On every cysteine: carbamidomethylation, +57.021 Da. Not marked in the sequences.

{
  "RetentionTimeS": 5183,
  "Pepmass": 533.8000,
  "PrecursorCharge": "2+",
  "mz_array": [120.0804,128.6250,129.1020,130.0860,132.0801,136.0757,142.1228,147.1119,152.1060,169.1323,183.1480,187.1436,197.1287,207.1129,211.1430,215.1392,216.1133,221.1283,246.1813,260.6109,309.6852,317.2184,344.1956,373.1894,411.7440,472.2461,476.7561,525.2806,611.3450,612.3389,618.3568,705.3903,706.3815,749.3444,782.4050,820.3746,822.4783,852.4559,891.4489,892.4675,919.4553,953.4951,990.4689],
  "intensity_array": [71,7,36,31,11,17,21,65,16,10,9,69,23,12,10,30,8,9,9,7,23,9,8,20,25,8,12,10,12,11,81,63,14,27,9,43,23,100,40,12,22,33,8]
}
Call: LTFSPFQVK
Match probability: 0.99
Modified residues: none | Theoretical neutral mass: 1065.5859 Da | Precursor mass error: -0.4 ppm | Residues the ladder does not order: P5-Q7
Ions assigned: 120.0804 (F immonium), 129.1020 (y1-H2O+), 130.0860 (y1-NH3+), 147.1119 (y1+), 187.1436 (a2+), 197.1287 (b2-H2O+), 215.1392 (b2+), 246.1813 (y2+), 309.6852 (y5++), 344.1956 (b3-H2O+), 525.2806 (precursor-NH3++), 618.3568 (y5+), 705.3903 (y6+), 852.4559 (y7+), 953.4951 (y8+)

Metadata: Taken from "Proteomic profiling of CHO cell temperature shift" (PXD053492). Species of origin: Cricetulus griseus. Experimental condition: strain: CHO-K1 (monoclonal antibody producing); material: cells; medium: SFM-II; treatment: temperature shift to 31 °C. Proteolysis was carried out with trypsin. The fragmentation method was HCD, and the measurements were made on Orbitrap Eclipse.